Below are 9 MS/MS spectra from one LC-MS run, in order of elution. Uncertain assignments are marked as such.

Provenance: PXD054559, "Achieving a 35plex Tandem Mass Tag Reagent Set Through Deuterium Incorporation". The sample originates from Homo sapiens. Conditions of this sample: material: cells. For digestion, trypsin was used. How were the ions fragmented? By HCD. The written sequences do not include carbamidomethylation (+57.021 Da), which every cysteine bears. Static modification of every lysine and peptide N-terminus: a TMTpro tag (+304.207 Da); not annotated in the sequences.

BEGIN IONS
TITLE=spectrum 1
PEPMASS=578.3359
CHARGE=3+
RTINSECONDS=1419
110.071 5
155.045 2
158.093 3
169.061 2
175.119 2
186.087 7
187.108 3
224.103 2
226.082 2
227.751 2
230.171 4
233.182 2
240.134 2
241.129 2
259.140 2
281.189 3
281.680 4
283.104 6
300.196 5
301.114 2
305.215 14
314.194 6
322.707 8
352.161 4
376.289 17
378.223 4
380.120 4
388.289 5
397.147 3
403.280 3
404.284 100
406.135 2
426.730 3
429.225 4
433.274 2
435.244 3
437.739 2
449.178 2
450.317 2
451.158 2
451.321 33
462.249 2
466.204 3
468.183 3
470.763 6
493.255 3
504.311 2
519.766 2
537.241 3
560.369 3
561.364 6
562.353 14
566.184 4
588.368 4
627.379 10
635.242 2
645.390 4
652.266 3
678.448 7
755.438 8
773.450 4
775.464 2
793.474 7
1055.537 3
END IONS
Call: unassigned

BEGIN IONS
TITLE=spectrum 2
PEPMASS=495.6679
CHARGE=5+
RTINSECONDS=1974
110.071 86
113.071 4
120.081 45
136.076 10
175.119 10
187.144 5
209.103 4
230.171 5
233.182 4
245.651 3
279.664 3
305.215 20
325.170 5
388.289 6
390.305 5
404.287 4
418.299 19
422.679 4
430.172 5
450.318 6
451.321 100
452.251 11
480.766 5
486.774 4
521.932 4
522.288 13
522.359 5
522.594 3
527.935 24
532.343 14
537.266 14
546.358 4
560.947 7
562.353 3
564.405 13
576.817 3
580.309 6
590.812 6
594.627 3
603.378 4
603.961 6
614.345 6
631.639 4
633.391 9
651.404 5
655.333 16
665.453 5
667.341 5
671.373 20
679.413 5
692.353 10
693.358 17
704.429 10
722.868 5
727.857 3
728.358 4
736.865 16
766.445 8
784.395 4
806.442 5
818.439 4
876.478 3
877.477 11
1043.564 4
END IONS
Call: LNFSHGT[Dehydrated]HEYHAETIK, fairly confident, 90%
Peak annotations:
110.071  H immonium
120.081  F immonium
136.076  Y immonium
209.103  HA internal
305.215  intact tag
390.305  a1
418.299  b1
430.172  HEY internal
451.321  y1
452.251  b5 2+
480.766  b6 2+
522.288  b7 2+
532.343  b2
537.266  b11 3+
560.947  b12 3+
564.405  y2
590.812  b8 2+
603.961  b13 3+
655.333  b9 2+
665.453  y3
679.413  b3
727.857  b10-H2O 2+
728.358  b10-NH3 2+
736.865  b10 2+
766.445  b4
1043.564  b7

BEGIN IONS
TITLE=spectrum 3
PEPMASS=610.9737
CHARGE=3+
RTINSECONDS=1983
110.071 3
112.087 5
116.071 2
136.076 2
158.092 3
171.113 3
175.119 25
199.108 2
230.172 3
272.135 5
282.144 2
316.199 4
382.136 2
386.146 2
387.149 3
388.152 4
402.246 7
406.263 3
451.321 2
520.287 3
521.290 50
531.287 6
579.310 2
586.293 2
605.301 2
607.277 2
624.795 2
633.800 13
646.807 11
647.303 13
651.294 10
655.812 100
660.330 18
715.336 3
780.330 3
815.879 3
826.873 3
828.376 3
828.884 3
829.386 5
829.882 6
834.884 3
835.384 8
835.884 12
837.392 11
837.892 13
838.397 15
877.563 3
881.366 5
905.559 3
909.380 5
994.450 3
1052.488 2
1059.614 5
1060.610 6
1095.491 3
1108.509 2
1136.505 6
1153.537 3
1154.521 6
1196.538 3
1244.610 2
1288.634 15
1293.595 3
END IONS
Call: TDPTTLTDEEINR with a sodium ion in place of a proton (+21.982 Da); the site is not settled, fairly confident, 90%
Peak annotations:
112.087  R-NH3 immonium
158.092  y1-NH3
171.113  PT-CO internal
175.119  y1
199.108  PT internal
272.135  y2-NH3
402.246  y3
406.263  b1
521.290  b2
531.287  y4
605.301  parent-NH3 3+
646.807  y11-H2O 2+
647.303  y11-NH3 2+
651.294  PTTLTD[Cation:Na] internal
655.812  y11 2+
660.330  y5
881.366  y7-NH3
994.450  y8-NH3
1095.491  y9-NH3
1196.538  y10-NH3
1293.595  y11-NH3

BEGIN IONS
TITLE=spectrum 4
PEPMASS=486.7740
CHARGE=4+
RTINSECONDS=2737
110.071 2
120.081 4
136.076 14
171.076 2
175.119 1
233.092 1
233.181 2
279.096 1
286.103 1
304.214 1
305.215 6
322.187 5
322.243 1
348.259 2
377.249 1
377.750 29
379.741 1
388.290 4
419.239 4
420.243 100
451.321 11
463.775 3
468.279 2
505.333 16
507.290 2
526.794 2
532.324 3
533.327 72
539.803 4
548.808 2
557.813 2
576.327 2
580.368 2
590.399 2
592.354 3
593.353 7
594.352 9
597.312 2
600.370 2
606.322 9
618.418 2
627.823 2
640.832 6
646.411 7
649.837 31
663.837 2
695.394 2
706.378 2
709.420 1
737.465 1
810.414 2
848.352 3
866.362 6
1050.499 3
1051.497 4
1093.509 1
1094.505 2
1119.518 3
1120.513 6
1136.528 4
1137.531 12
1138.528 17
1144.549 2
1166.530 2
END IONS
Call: DIISDT[Dehydrated]SGDFRK, tentative, 55% / DIISD[Dehydrated]TSGDFRK, doubtful, 30%
The fragments leave the site open.
Peak annotations (first sequence):
120.081  F immonium
171.076  T[Dehydrated]S internal
286.103  SDT[Dehydrated] internal
304.214  y2 2+
305.215  intact tag
377.750  y3 2+
420.243  b1
451.321  y1
463.775  y5 2+
505.333  a2
507.290  y6 2+
533.327  b2
539.803  y7-H2O 2+
548.808  y7 2+
590.399  y2-NH3
597.312  y8-H2O 2+
606.322  y8 2+
618.418  a3
640.832  y9-H2O 2+
646.411  b3
649.837  y9 2+
706.378  y10 2+
737.465  y3-NH3

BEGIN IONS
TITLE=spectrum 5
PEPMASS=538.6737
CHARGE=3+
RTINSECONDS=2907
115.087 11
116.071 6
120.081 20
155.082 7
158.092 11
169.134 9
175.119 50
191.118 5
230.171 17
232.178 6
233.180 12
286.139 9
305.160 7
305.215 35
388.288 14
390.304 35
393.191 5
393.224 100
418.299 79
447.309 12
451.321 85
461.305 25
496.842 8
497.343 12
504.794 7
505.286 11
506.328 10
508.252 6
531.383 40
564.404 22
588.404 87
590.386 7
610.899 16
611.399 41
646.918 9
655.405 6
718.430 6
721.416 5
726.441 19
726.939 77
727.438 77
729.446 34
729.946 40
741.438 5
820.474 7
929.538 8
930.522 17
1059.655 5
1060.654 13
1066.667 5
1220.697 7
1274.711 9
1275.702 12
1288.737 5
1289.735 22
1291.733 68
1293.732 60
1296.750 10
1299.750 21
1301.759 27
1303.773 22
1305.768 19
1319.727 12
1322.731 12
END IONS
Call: GKVVIDAFR isolated at M+1, fairly confident, 95%
Peak annotations:
120.081  F immonium
158.092  y1-NH3
175.119  y1
305.160  y2-NH3
305.215  intact tag
393.224  y3
447.309  b3 2+
496.842  b4 2+
497.343  b4 2+ isotope
508.252  y4
610.899  b6 2+
611.399  b6 2+ isotope

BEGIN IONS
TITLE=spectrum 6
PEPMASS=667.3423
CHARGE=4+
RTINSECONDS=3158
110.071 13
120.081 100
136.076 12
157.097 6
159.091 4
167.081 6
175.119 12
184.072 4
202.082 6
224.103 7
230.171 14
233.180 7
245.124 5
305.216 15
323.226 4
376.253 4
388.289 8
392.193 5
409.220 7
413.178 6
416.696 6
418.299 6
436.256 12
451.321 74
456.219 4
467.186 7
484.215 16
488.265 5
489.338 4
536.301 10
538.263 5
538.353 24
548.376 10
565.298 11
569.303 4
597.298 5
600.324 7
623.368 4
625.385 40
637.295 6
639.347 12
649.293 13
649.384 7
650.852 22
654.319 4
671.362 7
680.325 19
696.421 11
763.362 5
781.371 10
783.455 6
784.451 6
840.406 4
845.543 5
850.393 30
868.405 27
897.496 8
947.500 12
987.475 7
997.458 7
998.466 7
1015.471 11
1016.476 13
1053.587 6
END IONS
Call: MEDTSFPSGGNAIGVNSASSK isolated at M+2, fairly confident, 90% / MEDTSFPSGGN[Deamidated]AIGVNSASSK isolated at M+1, doubtful, 10%
The 1 Da shift has two readings: isotope or deamidation.
Peak annotations (first sequence):
120.081  F immonium
157.097  GV internal
184.072  NS-H2O internal
202.082  NS internal
305.216  intact tag
413.178  PSGGN internal
436.256  b1
451.321  y1
484.215  PSGGNA internal
538.353  y2
565.298  b2
625.385  y3
680.325  b3
696.421  y4
763.362  b4-H2O
781.371  b4
783.455  y5
784.451  y5 isotope
840.406  a5
850.393  b5-H2O
868.405  b5
897.496  y6
987.475  a6
997.458  b6-H2O
998.466  b6-H2O isotope
1015.471  b6
1016.476  b6 isotope
1053.587  y8

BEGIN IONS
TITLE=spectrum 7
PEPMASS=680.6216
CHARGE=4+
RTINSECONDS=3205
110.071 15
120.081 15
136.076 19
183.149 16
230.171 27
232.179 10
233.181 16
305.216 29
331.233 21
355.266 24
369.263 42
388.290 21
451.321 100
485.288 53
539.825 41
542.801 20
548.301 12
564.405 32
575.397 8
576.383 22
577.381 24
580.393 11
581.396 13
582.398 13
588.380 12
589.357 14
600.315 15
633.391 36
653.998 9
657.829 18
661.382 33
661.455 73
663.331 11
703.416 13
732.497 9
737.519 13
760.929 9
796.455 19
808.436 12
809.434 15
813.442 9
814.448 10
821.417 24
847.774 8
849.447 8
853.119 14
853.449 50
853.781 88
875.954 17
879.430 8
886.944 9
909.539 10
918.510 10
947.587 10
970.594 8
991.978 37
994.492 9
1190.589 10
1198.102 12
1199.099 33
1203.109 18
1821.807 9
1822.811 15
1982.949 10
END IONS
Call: KPEDVLDDDDAGSAPLK and a sodium ion in place of a proton (+21.982 Da), position not fixed by the fragments, fairly confident, 90%
Peak annotations:
305.216  intact tag
331.233  y3 2+
369.263  b1 2+
451.321  y1
539.825  b4 2+
542.801  y8 2+
564.405  y2
589.357  b5 2+
600.315  y9 2+
657.829  y10 2+
661.455  y3
703.416  b7 2+
732.497  y4
737.519  b1
760.929  b8 2+
809.434  b9-H2O 2+
821.417  y13 2+
886.944  b10 2+
947.587  y7
991.978  y16 2+
994.492  b13 2+
1982.949  y16

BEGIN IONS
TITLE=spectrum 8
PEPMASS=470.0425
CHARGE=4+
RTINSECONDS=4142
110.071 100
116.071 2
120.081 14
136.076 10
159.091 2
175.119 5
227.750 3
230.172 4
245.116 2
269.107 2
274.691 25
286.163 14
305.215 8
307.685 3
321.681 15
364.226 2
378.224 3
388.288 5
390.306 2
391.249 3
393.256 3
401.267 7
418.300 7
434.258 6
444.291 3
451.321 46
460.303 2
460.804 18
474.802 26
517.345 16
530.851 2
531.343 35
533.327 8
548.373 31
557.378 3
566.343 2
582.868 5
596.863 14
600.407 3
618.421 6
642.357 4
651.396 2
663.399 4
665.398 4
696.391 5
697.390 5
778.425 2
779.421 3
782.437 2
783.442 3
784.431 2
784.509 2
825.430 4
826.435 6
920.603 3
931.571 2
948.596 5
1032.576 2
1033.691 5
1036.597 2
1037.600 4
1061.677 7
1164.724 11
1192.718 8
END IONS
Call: RILNFLMHPK, confident, 99%
Peak annotations:
110.071  H immonium
120.081  F immonium
269.107  MH internal
274.691  y2 2+
305.215  intact tag
401.267  b4 2+
451.321  y1
474.802  b5 2+
531.343  b6 2+
548.373  y2
557.378  b2-NH3
596.863  b7 2+
665.398  b8 2+
784.509  b4-NH3
920.603  a5
931.571  b5-NH3
948.596  b5
1033.691  a6
1061.677  b6
1164.724  a7
1192.718  b7

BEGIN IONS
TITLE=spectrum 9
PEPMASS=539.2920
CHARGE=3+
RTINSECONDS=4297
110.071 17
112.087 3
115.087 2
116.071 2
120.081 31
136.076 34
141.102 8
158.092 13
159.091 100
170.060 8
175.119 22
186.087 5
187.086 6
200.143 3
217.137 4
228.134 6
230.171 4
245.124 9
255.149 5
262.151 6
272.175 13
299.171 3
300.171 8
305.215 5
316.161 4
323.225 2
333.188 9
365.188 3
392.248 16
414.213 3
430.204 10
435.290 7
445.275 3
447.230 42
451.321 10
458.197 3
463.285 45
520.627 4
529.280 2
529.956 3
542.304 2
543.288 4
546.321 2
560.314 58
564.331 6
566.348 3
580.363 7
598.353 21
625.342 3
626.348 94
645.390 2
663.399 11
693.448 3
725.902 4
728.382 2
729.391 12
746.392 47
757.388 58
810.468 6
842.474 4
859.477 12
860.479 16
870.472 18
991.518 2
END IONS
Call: SAYMLWLNASR, confident, 99%
Peak annotations:
112.087  R-NH3 immonium
136.076  Y immonium
158.092  y1-NH3
159.091  W immonium
175.119  y1
186.087  NA internal
228.134  LN internal
245.124  y2-NH3
262.151  y2
272.175  LW-CO internal
299.171  LNA internal
300.171  LW internal
305.215  intact tag
316.161  y3-NH3
333.188  y3
365.188  y6-NH3 2+
392.248  b1
414.213  WLN internal
430.204  y4-NH3
435.290  a2
445.275  b2-H2O
447.230  y4
463.285  b2
542.304  y5-H2O
543.288  y5-NH3
560.314  y5
598.353  a3
626.348  b3
728.382  y6-H2O
729.391  a4
746.392  y6
757.388  b4
842.474  a5
859.477  y7
870.472  b5